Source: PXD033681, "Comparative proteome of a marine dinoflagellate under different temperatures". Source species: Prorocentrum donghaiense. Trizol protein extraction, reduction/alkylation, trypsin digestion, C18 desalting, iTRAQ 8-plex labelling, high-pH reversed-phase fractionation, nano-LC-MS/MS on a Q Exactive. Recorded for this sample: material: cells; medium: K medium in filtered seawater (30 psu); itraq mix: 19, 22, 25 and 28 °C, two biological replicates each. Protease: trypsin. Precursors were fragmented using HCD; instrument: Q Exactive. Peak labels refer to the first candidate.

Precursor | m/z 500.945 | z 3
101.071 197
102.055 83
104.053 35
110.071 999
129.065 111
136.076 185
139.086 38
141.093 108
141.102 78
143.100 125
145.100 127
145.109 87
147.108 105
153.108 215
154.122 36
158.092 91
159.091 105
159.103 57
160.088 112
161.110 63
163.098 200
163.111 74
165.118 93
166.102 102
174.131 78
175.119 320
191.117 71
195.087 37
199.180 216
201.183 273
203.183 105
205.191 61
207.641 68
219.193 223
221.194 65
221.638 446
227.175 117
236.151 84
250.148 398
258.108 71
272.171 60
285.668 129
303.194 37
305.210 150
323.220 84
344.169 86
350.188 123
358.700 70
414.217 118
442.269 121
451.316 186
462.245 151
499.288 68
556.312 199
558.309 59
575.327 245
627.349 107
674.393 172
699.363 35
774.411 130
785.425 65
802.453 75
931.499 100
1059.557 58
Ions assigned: immonium Q = 101.071, immonium E = 102.055, immonium H = 110.071, GA internal = 129.065, y(1)-NH3 = 158.092, immonium W = 159.091, y(1) = 175.119, b(1)++ = 221.638, b(2)++ = 250.148, EQ internal = 258.108, b(3)++ = 285.668, cleaved tag = 305.210, y(2)-NH3 = 344.169, b(4)++ = 350.188, b(5)++ = 414.217, b(1) = 442.269, y(3) = 462.245, b(2) = 499.288, y(4)-NH3 = 558.309, y(4) = 575.327, y(5) = 674.393, b(4) = 699.363, y(6)-NH3 = 785.425, y(6) = 802.453, y(7) = 931.499, y(9) = 1059.557
Interpretation: [iTRAQ8plex]-HGAEQVLTWR
Est. probability: 0.99
Alternatives: -
PTMs: an iTRAQ 8-plex tag on the N-terminus
Chemical formula: C60[13C]7H105N20[15N]O18
Matched intensity: 53%
Cleavages seen: 8 of 9
Order not shown by the fragments: T8-W9